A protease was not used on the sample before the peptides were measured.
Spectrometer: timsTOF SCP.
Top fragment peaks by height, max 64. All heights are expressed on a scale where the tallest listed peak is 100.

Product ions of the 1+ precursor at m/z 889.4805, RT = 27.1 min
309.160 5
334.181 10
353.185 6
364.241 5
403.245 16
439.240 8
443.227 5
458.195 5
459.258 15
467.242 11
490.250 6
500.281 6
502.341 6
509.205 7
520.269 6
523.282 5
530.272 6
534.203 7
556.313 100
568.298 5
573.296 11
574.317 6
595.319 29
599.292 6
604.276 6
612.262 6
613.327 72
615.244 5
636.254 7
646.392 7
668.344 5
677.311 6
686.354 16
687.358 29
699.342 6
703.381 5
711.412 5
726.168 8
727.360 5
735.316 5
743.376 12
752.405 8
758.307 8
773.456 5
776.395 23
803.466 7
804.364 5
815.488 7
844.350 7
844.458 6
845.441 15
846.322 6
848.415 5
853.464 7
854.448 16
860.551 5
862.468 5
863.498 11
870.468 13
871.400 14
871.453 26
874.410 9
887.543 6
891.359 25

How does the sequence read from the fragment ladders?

The precursor at m/z 889.4805, charge 1+, has a neutral mass of 888.473 Da.

The y series is read from the C-terminus and starts from water plus a proton (19.018):
y? 459.258: +440.240 = an unread stretch
y? 556.313: +97.055 = P
y? 613.327: +57.014 = G
y? 776.395: +163.068 = Y
Mass difference, last y ion to MH+: 113.09 = L/I

b-ion ladder, read starting at the N-terminus, from a single proton (1.007):
b? 334.181: +333.174 = an unread stretch
b? 686.354: +352.173 = an unread stretch
b? 743.376: +57.022 = G
Step from the last b ion to MH+ less water: 128.09 = K

b 686.354 plus y 459.258 differs from the neutral mass plus two protons by 255.12 = an unread stretch

Combined: LYGP(255.12 Da)GK. These steps give only the mass of each gap. Mass does not tell L from I, so L stands for either.

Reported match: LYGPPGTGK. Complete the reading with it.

255.12: PGT, 255.122 by calculation
Total: 888.471 Da calculated, 888.473 Da from the precursor.

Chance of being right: 99%
What each peak is:
556.313 y6
613.327 y7
595.319 y7-H2O
776.395 y8
686.354 b7
459.258 y5
743.376 b8
334.181 b3
353.185 int(PPGT)
309.160 int(GPPG)
668.344 b7-H2O